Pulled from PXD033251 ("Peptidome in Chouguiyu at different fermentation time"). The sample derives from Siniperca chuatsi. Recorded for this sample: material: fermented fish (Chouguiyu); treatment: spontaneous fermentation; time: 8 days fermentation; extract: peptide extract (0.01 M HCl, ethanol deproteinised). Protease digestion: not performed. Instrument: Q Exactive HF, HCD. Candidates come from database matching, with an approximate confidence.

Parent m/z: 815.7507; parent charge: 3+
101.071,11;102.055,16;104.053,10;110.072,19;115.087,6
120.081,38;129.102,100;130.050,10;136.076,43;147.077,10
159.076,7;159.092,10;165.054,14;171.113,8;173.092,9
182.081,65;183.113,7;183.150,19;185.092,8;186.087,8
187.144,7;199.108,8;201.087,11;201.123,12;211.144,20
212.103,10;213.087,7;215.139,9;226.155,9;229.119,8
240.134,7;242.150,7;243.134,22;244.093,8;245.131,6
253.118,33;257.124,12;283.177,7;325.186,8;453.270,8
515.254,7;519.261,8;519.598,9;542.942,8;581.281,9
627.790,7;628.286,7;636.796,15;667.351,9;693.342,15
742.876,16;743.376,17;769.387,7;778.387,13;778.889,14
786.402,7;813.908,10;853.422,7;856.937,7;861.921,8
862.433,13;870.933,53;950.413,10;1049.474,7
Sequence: TPGKMQGSLEDQIVAANPLLEAY
Match probability: 90%
Lower-ranked matches: none
Elemental formula: C107H173N27O36S; Theoretical neutral mass: 2444.2257 Da; Error: +1.9 ppm; Bond coverage: 10 of 22; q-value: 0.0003; Stretches of unproven order: T1-P2, G3-E10, D11-Q12, P18-E21
What each peak is: 101.071 imm(Q), 102.055 imm(E), 104.053 imm(M), 136.076 imm(Y), 171.113 a2, 182.081 y1, 199.108 b2, 242.150 internal VAA, 253.118 y2, 257.124 internal AAN, 283.177 internal PGK, 325.186 internal NPL, 453.270 internal PLLE, 515.254 b10++, 627.790 b12-H2O++, 628.286 b12-NH3++, 636.796 b12++, 693.342 b13++, 742.876 b14++, 743.376 b14++ isotope, 769.387 b15-H2O++, 778.387 b15++, 778.889 b15++ isotope, 813.908 b16++, 861.921 b17-H2O++, 862.433 b17-NH3++, 870.933 b17++